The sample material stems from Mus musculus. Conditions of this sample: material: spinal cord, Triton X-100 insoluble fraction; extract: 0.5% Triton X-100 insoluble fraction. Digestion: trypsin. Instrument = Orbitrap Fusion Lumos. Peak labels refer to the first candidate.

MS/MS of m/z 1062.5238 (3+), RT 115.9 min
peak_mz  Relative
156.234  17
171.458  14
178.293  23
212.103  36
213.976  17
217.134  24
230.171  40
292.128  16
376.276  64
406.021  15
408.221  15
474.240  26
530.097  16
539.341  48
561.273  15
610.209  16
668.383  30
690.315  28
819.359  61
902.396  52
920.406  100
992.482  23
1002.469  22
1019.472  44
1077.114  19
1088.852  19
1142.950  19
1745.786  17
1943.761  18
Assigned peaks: internal-PN (212.103), intact tag (230.171), y1 (376.276), internal-VPNP (408.221), b2 (474.240), y2 (539.341), b3 (561.273), y3 (668.383), b4 (690.315), b5 (819.359), b6-H2O (902.396), b6 (920.406), b7 (1019.472)
Possible sequences:
* (tmt)-DESEETVPNPFSQLTDQELEEYK(tmt) | high, 90%
Elemental formula: C133[13C]8H215N29[15N]2O52
Precursor error: +4.8 ppm
Matched intensity: 65%
Bonds covered: 9 of 22
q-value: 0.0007
Neutral mass: 3184.550 Da
Order not fixed by the main ion series: D1-E2, P8-E20